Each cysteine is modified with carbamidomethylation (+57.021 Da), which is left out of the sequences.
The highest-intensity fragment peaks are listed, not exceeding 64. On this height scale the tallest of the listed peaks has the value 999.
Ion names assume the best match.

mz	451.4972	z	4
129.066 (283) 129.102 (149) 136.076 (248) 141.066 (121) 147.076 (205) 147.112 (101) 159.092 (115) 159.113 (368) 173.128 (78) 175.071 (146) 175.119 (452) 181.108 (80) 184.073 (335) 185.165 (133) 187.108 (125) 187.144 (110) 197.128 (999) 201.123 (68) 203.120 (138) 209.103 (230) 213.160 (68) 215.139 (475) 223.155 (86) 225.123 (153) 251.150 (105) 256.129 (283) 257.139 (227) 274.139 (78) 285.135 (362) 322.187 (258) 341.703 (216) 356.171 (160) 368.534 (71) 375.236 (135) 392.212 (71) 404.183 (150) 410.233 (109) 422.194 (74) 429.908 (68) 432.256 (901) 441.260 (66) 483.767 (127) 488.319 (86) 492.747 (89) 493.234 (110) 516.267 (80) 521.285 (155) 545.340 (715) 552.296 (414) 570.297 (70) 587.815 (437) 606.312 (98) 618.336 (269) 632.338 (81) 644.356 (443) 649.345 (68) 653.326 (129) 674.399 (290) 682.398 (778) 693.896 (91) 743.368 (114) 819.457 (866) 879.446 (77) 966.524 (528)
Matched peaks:
y1	175.12
y3	375.24
y4	432.26
y5	545.34
y6	682.40
y6²⁺	341.70
y7	819.46
y7²⁺	410.23
y8	966.52
y8²⁺	483.77
y9²⁺	552.30
y9³⁺	368.53
y10²⁺	587.82
y10³⁺	392.21
y11²⁺	644.36
y11³⁺	429.91
y12²⁺	693.90
b5	516.27
b2-H2O	225.12
a2	215.14
int(SS-CO)	147.08
int(SV-CO)	159.11
int(LS-CO)	173.13
int(SS)	175.07
int(AH-CO)	181.11
int(VL-CO)	185.17
int(SV)	187.11
int(LS)	201.12
int(AH)	209.10
int(VL)	213.16
int(HI-CO)	223.16
int(HI)	251.15
int(SSV-H2O)	256.13
int(HF-CO)	257.14
int(SSV)	274.14
int(HF)	285.14
int(LAH)	322.19
int(AHF)	356.17
int(HFH)	422.19
Proposed peptides: {"ELSSVLAHFHHIGSIR": "firm, 99%"}
PTMs: none | Formula: C81H127N25O22 | Precursor mass error: +0.5 ppm | Explained intensity: 70% | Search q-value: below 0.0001 | From protein: LY6/PLAUR domain containing 4 (LYPD4, A0AC11EUT0) | Position in protein: 258-273 | Stretches of unproven order: E1-S4, S14-I15

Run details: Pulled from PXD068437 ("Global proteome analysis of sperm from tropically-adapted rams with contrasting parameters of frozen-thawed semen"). This sample is of Ovis aries origin. Sample conditions: strain: hair sheep. Digestion of the proteins employed trypsin. Spectra were acquired on Q Exactive Plus.